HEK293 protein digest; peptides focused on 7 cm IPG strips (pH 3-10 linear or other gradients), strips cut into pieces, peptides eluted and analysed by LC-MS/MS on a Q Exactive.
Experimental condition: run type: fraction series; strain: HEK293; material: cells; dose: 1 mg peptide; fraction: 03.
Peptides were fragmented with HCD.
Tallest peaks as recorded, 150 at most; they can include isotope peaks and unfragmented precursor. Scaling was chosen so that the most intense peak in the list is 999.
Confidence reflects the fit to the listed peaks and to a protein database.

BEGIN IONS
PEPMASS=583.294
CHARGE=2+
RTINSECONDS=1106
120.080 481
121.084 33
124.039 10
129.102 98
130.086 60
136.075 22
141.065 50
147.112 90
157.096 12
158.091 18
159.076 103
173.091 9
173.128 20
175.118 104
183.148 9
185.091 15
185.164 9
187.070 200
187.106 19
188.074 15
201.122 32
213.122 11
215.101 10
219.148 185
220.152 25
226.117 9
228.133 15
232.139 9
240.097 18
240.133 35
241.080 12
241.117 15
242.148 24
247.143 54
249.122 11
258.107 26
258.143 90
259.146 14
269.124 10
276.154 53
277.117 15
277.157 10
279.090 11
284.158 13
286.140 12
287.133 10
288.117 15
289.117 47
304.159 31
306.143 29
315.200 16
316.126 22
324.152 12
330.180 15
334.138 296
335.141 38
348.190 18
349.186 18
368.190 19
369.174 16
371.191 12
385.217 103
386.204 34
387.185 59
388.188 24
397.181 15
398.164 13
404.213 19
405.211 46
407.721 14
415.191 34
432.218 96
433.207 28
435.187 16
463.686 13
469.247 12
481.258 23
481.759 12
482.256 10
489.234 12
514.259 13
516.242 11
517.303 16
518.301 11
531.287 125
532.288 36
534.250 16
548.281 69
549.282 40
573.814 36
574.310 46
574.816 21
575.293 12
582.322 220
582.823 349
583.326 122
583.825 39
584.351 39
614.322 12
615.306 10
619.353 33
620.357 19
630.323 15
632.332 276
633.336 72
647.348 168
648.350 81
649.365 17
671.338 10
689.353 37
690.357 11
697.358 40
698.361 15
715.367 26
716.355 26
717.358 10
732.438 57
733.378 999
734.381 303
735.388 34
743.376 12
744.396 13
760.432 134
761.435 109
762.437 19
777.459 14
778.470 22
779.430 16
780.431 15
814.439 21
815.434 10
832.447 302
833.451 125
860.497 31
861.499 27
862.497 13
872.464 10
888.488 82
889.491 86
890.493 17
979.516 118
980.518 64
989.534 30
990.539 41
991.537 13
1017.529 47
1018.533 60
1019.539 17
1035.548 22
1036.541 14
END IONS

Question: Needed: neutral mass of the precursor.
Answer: The neutral mass is 1164.573 Da, from (m/z − 1.00728) × 2.

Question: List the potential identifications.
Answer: EGFVTDIQQ[Deamidated]K
Estimated probability: 90%
Also possible: none close

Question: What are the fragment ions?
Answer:
imm F 120.080
imm F iso1 121.084
y1-H2O 129.102
y1-NH3 130.086
y1 147.112
a2 159.076
int. VT-CO 173.128
b2 187.070
b2 iso1 188.074
int. VT 201.122
int. FV-CO 219.148
int. FV-CO iso1 220.152
int. IQ 242.148
int. FV 247.143
int. QQ[Deamidated] 258.107
y2-H2O 258.143
y2-H2O iso1 259.146
y2 276.154
y2 iso1 277.157
a3 306.143
b3-H2O 316.126
int. FVT-H2O 330.180
b3 334.138
b3 iso1 335.141
int. FVT 348.190
int. IQQ[Deamidated] 371.191
y3-H2O 386.204
y3-NH3 387.185
y3-NH3 iso1 388.188
y3 404.213
a4 405.211
y7-H2O++ 407.721
b4-H2O 415.191
b4 433.207
y8-H2O++ 481.258
y8-H2O++ iso1 481.759
y8-H2O++ iso2 482.256
b5-H2O 516.242
y4 517.303
b5 534.250
y5-H2O 614.322
y5-NH3 615.306
y5 632.332
y5 iso1 633.336
y6-H2O 715.367
y6-NH3 716.355
y6-NH3 iso1 717.358
y6 733.378
y6 iso1 734.381
y6 iso2 735.388
y7-H2O 814.439
y7 832.447
y7 iso1 833.451
y8 979.516
y8 iso1 980.518
y9-H2O 1018.533
y9-H2O iso1 1019.539

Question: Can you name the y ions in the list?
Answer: y1, y2, y3, y4, y5, y6, y7 and y8.